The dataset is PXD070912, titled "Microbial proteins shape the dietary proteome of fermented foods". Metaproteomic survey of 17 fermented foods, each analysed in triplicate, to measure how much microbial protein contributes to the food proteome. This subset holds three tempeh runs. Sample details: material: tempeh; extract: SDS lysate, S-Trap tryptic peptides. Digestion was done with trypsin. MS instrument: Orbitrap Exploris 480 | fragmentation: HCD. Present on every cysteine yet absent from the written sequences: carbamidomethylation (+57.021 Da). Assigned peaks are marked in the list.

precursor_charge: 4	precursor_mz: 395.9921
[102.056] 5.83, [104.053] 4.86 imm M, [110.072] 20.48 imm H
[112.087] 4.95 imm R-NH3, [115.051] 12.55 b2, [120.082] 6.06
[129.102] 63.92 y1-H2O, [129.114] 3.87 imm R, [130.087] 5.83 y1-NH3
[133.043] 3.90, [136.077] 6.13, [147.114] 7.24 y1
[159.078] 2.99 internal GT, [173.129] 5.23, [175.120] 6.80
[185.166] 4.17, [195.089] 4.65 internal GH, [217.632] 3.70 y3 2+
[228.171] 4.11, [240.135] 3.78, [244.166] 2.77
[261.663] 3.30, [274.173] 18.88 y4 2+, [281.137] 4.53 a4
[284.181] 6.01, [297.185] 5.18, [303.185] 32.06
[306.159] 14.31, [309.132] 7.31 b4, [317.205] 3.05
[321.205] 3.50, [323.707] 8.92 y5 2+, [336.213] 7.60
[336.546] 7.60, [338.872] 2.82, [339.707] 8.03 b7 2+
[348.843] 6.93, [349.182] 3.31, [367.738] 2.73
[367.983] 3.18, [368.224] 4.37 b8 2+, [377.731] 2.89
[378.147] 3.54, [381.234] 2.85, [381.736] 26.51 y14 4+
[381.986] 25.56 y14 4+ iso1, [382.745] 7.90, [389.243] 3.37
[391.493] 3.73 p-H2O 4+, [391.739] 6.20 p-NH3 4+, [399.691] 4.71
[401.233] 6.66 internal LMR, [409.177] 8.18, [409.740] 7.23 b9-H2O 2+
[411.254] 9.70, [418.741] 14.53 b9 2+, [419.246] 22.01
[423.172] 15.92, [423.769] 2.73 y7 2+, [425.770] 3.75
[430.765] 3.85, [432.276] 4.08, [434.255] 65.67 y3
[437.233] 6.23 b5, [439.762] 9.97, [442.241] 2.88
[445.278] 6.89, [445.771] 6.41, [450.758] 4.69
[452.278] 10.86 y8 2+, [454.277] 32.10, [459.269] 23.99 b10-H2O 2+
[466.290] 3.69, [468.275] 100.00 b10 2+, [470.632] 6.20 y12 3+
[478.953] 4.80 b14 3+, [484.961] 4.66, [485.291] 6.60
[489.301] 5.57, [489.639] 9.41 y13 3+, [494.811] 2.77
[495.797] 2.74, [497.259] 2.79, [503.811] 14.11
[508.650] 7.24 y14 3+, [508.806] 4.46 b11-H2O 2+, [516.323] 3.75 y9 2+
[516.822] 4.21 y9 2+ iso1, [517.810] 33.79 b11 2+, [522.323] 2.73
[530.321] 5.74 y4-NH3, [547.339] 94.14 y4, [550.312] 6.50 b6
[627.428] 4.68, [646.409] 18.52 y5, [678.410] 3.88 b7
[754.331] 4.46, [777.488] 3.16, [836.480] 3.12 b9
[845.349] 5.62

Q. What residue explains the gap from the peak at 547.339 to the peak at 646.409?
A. The distance between the peaks is 99.070, which fits the residue mass of valine (V), 99.068.

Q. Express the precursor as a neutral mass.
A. Evaluating 4 × (m/z − 1.00728) gives 1579.939 Da.

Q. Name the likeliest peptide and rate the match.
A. GGGHKIKGTVVLMRK [confident, 99%]